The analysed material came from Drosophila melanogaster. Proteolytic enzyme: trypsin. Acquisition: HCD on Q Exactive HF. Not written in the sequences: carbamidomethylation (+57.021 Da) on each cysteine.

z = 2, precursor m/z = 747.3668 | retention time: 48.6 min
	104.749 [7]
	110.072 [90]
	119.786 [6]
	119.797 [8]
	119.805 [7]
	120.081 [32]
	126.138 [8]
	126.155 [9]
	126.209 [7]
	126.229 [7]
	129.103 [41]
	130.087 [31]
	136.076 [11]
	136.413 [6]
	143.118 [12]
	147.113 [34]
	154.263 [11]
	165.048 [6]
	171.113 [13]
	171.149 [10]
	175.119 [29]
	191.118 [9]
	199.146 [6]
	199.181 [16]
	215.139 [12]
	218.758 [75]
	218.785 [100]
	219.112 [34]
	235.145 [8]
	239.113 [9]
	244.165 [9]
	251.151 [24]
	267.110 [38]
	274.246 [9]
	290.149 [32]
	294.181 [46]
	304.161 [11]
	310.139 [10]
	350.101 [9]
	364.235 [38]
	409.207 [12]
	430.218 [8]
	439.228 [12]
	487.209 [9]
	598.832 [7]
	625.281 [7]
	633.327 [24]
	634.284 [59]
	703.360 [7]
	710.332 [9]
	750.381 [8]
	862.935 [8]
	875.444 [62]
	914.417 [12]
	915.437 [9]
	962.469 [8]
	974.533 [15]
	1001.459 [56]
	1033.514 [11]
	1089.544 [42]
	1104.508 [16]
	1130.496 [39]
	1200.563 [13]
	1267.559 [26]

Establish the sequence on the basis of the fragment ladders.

Precursor: m/z 747.3668; charge: 2+; neutral mass: 1492.719 Da.

y series from the C-terminal end, starting value H2O + H+ (19.018):
y1 147.113: +128.095 = K
y2 294.181: +147.068 = F
y3 409.207: +115.026 = D
y? 710.332: +301.125 = a gap consistent with D + W
y? 914.417: +204.085 = a gap consistent with F + G
y? 1001.459: +87.042 = S
y? 1130.496: +129.037 = E
y? 1267.559: +137.063 = H
The whole peptide (MH+) lies 226.17 above the last y ion, matching maybe L/I + L/I

Stepping through the b ions from the N-terminus, beginning from a proton (1.007):
b? 364.235: +363.228 = a gap of unknown composition
b? 1200.563: +836.328 = a gap of unknown composition
MH+ minus water minus the last b ion: 275.15 = a gap consistent with F + K

Partial sequence: <226.17>HES<204.085><301.125>DFK.

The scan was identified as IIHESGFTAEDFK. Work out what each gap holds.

226.17 Da is II, whose residues add up to 226.168.
204.085 Da is GF, whose residues add up to 204.090.
301.125 Da is TAE, whose residues add up to 301.127.
The whole peptide comes to 1492.720 Da, against 1492.719 measured.

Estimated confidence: very strong
Fragment annotation:
H immonium: 110.072
y11++: 634.284
y9: 1001.459
y2: 294.181
y1-H2O: 129.103
y10: 1130.496
b3: 364.235
y1: 147.113
F immonium: 120.081
y1-NH3: 130.087
y11: 1267.559
a2: 199.181
b11: 1200.563
y3: 409.207
y8: 914.417
y6: 710.332
y11-H2O++: 625.281